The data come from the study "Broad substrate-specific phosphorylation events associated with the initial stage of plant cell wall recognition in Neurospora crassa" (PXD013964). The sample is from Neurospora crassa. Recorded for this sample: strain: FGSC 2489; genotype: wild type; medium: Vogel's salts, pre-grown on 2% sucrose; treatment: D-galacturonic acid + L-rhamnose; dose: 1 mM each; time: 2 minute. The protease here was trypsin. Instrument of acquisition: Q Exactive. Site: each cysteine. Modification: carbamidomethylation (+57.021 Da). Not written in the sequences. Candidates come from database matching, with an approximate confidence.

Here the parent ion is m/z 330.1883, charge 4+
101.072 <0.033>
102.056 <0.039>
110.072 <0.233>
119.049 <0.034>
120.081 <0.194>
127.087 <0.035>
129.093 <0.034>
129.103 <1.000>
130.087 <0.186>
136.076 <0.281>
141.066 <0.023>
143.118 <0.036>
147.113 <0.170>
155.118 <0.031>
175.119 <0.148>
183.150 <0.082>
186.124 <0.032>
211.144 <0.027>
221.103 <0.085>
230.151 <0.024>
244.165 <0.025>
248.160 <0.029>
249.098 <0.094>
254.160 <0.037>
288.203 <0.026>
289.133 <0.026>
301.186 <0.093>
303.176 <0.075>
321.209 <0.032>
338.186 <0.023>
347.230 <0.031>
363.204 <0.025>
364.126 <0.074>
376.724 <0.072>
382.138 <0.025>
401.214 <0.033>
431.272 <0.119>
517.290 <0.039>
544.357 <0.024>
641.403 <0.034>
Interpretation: KYAADQPLKGAR
Assignment confidence: 99%
Competing matches: none found
Calculated monoisotopic mass: 1316.7201 Da
Mass error: +3.0 ppm
Explained intensity: 23%
Bond coverage: 6 of 11
From protein: Adenosylhomocysteinase (cys-18, V5INR2)
Protein positions: 39-50
Measured neutral mass: 1316.724 Da
Order taken from the database: K1-A3, A4-Q6, G10-A11
Marked peaks:
m/z 175.119: y1
m/z 303.176: y3
m/z 431.272: y4
m/z 544.357: y5
m/z 641.403: y6
m/z 321.209: y6²⁺
m/z 363.204: b3
m/z 376.724: y7-NH3²⁺
m/z 101.072: imm Q
m/z 136.076: imm Y